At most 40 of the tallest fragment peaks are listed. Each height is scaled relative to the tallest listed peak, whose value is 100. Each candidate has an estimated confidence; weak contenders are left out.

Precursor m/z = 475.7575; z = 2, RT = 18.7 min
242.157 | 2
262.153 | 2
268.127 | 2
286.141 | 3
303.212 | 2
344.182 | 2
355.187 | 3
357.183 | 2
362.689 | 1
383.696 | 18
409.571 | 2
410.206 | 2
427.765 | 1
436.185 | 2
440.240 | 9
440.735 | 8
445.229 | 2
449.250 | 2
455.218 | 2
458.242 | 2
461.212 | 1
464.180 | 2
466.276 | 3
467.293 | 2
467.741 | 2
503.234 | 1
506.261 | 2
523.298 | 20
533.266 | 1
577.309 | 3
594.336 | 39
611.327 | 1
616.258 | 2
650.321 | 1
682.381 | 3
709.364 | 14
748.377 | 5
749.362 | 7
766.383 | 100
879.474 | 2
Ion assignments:
- y2 +KR, 303.212
- y3 +Y, 466.276
- y4 +G, 523.298
- y4^2+, 262.153
- y5 +A, 594.336
- y6 +D, 709.364
- y6^2+, 355.187
- y7 +G, 766.383
- y7^2+, 383.696
- y8 +I, 879.474
- y8^2+, 440.240
- b4, 357.183
- y3-NH3, 449.250
- y5-NH3, 577.309
- y7-H2O, 748.377
- y7-NH3, 749.362
- b5-H2O, 410.206
- internal IGD, 286.141
Proposed peptide: AIGDAGYKR (0.99)
Chemical formula: C41H67N13O13
Theoretical neutral mass: 949.4981 Da
Precursor mass error: +2.4 ppm
Share of listed intensity explained: 83%
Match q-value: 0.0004
Neutral mass: 949.500 Da
Residues whose order the peaks leave open: K8-R9

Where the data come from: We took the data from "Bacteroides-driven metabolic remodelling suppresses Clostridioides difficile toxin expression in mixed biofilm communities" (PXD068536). Sample origin: Phocaeicola dorei CL02T00C15. Sample details: strain: CL02T00C15; medium: SAB+ broth. Proteins were digested with trypsin. What were the spectra measured on? timsTOF Pro.